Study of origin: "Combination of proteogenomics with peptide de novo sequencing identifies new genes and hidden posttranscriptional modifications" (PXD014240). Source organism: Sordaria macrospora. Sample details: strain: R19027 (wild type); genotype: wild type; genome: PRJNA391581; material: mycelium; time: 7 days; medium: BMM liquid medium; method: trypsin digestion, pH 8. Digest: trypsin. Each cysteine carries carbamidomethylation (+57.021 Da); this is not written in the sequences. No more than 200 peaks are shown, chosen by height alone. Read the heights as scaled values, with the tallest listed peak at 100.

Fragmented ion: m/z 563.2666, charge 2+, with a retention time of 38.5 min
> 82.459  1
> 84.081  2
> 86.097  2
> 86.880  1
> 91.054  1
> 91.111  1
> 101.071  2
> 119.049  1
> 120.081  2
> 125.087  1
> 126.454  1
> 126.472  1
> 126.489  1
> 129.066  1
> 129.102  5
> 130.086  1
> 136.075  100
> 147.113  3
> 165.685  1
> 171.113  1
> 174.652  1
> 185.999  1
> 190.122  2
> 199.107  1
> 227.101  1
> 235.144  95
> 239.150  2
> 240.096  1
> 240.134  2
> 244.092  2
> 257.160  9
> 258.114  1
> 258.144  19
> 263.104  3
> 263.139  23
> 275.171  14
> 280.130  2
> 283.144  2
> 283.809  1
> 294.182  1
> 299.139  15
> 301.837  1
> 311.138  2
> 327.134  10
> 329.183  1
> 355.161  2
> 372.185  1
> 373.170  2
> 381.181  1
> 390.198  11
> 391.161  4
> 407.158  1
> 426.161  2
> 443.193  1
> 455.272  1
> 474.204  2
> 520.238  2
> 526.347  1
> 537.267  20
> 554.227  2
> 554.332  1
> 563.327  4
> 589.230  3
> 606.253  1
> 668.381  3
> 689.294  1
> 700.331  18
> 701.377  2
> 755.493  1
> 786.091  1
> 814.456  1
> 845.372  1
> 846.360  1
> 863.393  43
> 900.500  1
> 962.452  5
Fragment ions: {"147.113": "y1+", "275.171": "y2+", "390.198": "y3+", "537.267": "y4+", "700.331": "y5+", "863.393": "y6+", "962.452": "y7+", "263.139": "b2+", "129.102": "y1-H2O+", "130.086": "y1-NH3+", "257.160": "y2-H2O+", "258.144": "y2-NH3+", "372.185": "y3-H2O+", "373.170": "y3-NH3+", "520.238": "y4-NH3+", "846.360": "y6-NH3+", "235.144": "a2+", "244.092": "int DQ", "263.104": "int FD", "283.144": "int YF-CO", "299.139": "int YY-CO", "311.138": "int YF", "327.134": "int YY", "391.161": "int FDQ", "474.204": "int YYF", "554.227": "int YFDQ", "589.230": "int YYFD", "84.081": "immonium K-NH3", "101.071": "immonium Q", "120.081": "immonium F", "136.075": "immonium Y"}
Putative peptide: YVYYFDQK 0.99
Mods: none
Elemental formula: C56H72N10O15
Calculated monoisotopic mass: 1124.5179 Da
Precursor error: +0.7 ppm
Intensity explained: 90%
Backbone bonds with an ion: 7 of 7
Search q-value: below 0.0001
Protein match: Vacuolar protein sorting-associated protein 35 (SMACR_01064, A0A8S8ZM29)
Location: 821-828
Species: Sordaria macrospora
Residues the ladder does not order: none